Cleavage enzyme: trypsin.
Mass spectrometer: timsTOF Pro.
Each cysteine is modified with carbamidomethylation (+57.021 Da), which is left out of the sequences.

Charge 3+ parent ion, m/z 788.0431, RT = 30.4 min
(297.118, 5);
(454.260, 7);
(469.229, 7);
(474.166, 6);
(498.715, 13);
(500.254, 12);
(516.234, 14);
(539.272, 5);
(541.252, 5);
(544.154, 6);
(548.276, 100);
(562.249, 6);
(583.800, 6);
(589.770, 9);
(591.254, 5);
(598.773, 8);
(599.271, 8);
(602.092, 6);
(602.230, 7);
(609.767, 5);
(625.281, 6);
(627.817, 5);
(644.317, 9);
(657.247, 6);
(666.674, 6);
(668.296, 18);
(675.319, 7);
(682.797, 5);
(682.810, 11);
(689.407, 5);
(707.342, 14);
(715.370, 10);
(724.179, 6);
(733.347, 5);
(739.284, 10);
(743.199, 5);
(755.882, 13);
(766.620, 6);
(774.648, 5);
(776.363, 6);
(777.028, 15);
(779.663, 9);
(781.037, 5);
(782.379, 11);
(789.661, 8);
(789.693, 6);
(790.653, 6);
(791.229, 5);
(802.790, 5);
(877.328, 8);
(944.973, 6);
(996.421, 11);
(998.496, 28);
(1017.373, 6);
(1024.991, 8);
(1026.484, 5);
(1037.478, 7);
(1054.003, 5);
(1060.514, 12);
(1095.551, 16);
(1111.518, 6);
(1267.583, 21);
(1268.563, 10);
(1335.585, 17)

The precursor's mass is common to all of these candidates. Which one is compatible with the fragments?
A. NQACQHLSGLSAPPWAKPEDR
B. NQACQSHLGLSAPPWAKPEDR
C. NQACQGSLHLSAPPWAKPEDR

Answer: A
Matched b and y ions per candidate: 17 for A, 15 for B and 15 for C.

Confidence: near certain, 99%
What each peak is:
m/z 297.118: b3-NH3
m/z 474.166: b4
m/z 498.715: b9^2+
m/z 516.234: y4
m/z 539.272: y9-H2O^2+
m/z 548.276: y9^2+
m/z 583.800: y10^2+
m/z 589.770: b11-H2O^2+
m/z 598.773: b11^2+
m/z 599.271: b11^2+ iso1
m/z 602.230: b5
m/z 625.281: b12-H2O^2+
m/z 682.810: b13^2+
m/z 707.342: y19^3+
m/z 715.370: y6
m/z 739.284: b6
m/z 755.882: y14^2+
m/z 782.379: precursor-NH3^3+
m/z 944.973: y17^2+
m/z 996.421: b9
m/z 998.496: y8
m/z 1024.991: y18^2+
m/z 1060.514: y19^2+
m/z 1095.551: y9
m/z 1267.583: b12